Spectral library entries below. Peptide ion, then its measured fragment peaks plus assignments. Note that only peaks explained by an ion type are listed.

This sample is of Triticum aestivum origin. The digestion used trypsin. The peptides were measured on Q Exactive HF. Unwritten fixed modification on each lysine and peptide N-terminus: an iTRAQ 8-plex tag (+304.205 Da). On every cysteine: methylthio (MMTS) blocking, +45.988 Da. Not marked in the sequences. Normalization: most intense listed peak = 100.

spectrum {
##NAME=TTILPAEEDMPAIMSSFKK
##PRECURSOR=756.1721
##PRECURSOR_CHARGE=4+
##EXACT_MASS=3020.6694
m/z | intensidade | atribuição
----- | ----- | -----
104.053 | 13 | imm(M)
141.102 | 36 | internal PA-CO
169.097 | 51 | internal PA
259.093 | 6 | internal EE
282.181 | 14 | internal LPA
298.140 | 18 | internal PAE
305.209 | 12 | intact tag
406.258 | 9 | b1
427.181 | 10 | internal PAEE
451.315 | 19 | y1
489.295 | 14 | b2-H2O
507.305 | 24 | b2
542.209 | 42 | internal PAEED
592.395 | 12 | a3
602.377 | 20 | b3-H2O
620.389 | 61 | b3
668.397 | 21 | y6^2
705.481 | 6 | a4
724.938 | 11 | y7^2
733.473 | 100 | b4
760.457 | 11 | y8^2
808.983 | 54 | y9^2
874.507 | 7 | y10^2
901.564 | 9 | b6
1204.743 | 7 | y5
1274.677 | 19 | b9
1335.787 | 7 | y6
1405.715 | 6 | b10
}
Match probability: 0.99

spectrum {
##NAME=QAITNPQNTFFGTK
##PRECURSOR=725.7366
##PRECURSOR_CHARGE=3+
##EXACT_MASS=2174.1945
m/z | intensidade | atribuição
----- | ----- | -----
198.087 | 13 | internal TN-H2O
216.097 | 22 | internal TN
226.118 | 40 | internal PQ
305.209 | 16 | intact tag
340.161 | 19 | internal NPQ
433.267 | 52 | b1
451.314 | 30 | y1
476.310 | 8 | a2
504.305 | 54 | b2
552.360 | 22 | y2
589.394 | 8 | a3
591.372 | 7 | y3-H2O
609.381 | 52 | y3
617.388 | 49 | b3
700.424 | 21 | b4-H2O
718.434 | 24 | b4
756.451 | 66 | y4
804.479 | 8 | a5
814.470 | 10 | b5-H2O
815.458 | 11 | b5-NH3
832.479 | 100 | b5
903.516 | 24 | y5
1004.563 | 13 | y6
1057.582 | 15 | b7
1254.670 | 7 | b9-H2O
}
Match probability: 0.99

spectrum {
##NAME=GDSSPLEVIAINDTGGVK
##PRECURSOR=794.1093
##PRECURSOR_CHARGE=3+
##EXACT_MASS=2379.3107
m/z | intensidade | atribuição
----- | ----- | -----
102.055 | 11 | imm(E)
157.133 | 6 | internal IA-CO
183.149 | 4 | internal PL-CO
185.128 | 6 | internal IA
185.164 | 3 | internal VI-CO
211.144 | 5 | internal PL
213.160 | 4 | internal VI
228.133 | 3 | internal IN
230.076 | 4 | internal ND
305.211 | 5 | intact tag
340.186 | 19 | internal PLE
439.254 | 3 | internal PLEV
451.314 | 36 | y1
477.258 | 14 | b2
550.383 | 7 | y2
564.289 | 5 | b3
607.404 | 11 | y3
623.324 | 3 | a4
633.310 | 22 | b4-H2O
651.321 | 43 | b4
664.425 | 24 | y4
765.473 | 23 | y5
833.458 | 3 | a6
861.457 | 28 | b6
880.500 | 14 | y6
962.503 | 6 | a7
976.523 | 3 | y7-H2O
977.514 | 6 | y7-NH3
990.499 | 100 | b7
994.541 | 25 | y7
1061.566 | 4 | a8
1089.567 | 61 | b8
1107.627 | 10 | y8
1161.635 | 3 | y9-NH3
1178.664 | 9 | y9
1202.652 | 12 | b9
1273.689 | 13 | b10
}
Match probability: 0.99

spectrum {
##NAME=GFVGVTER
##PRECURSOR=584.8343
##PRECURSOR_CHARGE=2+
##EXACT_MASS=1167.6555
m/z | intensidade | atribuição
----- | ----- | -----
112.087 | 13 | imm(R-NH3)
158.092 | 22 | y1-NH3
175.118 | 100 | y1
286.151 | 17 | y2-H2O
305.210 | 22 | intact tag
362.231 | 23 | b1
388.181 | 9 | y3-NH3
481.304 | 13 | a2
509.298 | 19 | b2
561.297 | 17 | y5
608.367 | 12 | b3
660.366 | 14 | y6
665.387 | 26 | b4
807.435 | 9 | y7
}
Match probability: 0.99